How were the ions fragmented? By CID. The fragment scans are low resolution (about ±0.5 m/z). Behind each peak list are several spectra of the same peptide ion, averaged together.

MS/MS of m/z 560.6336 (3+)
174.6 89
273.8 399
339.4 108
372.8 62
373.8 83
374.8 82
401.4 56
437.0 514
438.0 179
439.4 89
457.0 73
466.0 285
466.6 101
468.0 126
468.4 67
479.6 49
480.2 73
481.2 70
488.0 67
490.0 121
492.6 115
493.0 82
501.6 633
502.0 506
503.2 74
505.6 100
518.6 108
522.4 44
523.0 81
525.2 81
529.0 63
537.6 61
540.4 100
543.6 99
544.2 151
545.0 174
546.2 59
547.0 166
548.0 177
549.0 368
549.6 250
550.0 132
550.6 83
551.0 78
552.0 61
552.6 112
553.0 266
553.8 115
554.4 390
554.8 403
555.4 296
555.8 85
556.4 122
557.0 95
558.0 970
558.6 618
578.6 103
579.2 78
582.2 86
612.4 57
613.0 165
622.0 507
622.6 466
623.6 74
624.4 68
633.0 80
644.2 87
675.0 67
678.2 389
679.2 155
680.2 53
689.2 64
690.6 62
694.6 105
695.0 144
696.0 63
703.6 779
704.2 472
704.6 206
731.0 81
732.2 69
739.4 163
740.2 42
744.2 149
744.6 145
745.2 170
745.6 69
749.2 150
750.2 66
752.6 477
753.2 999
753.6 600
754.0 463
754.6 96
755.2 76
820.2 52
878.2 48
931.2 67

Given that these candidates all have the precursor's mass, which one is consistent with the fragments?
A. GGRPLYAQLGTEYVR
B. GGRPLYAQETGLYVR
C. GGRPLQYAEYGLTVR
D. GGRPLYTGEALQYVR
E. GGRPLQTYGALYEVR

D.

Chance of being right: 99%
Annotated peaks: b14++ = 753.2, b11++ = 558.0, b13++ = 703.6, b10++ = 501.6, y3+ = 437.0, b12++ = 622.0, precursor-H2O+++ = 554.8, y2+ = 273.8, y5+ = 678.2, b9++ = 466.0, y3+ 13C = 438.0, b7+ = 745.2, y5+ 13C = 679.2, y6+ = 749.2, y8++ = 468.0, y9++ = 518.6, b6+ = 644.2, b9+ = 931.2, y6+ 13C = 750.2, y7+ = 878.2